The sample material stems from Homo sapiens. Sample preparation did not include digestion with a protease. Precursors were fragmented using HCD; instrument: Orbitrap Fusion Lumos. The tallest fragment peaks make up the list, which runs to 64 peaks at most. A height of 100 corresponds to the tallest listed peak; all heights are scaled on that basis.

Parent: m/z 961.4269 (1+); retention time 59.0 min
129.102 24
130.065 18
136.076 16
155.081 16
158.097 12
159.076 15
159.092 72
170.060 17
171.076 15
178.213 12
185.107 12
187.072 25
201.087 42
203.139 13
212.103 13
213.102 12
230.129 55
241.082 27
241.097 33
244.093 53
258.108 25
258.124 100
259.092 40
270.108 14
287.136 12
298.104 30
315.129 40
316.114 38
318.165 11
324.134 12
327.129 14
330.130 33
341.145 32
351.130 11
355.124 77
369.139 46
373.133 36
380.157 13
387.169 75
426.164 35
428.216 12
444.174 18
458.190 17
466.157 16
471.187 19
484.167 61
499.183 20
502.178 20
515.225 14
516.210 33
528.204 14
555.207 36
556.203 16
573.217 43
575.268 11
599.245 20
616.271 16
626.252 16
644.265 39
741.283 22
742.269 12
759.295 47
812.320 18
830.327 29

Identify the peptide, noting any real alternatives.
WAEEGADAL
Est. probability: 99%

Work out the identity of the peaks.
y2	203.14
y3	318.17
y6	575.27
b2	258.12
b3	387.17
b4	516.21
b6	644.27
b7	759.30
b8	830.33
y5-H2O	428.22
b6-H2O	626.25
b7-H2O	741.28
b8-H2O	812.32
a2	230.13
a6	616.27
int(GAD)	244.09
int(EGA)	258.11
int(EEG-H2O)	298.10
int(GADA)	315.13
int(EEG)	316.11
int(AEE)	330.13
int(EGAD)	373.13
immonium W	159.09

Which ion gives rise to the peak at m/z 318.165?
m/z 318.165 is y3: the last 3 residues (DAL), charge 1+.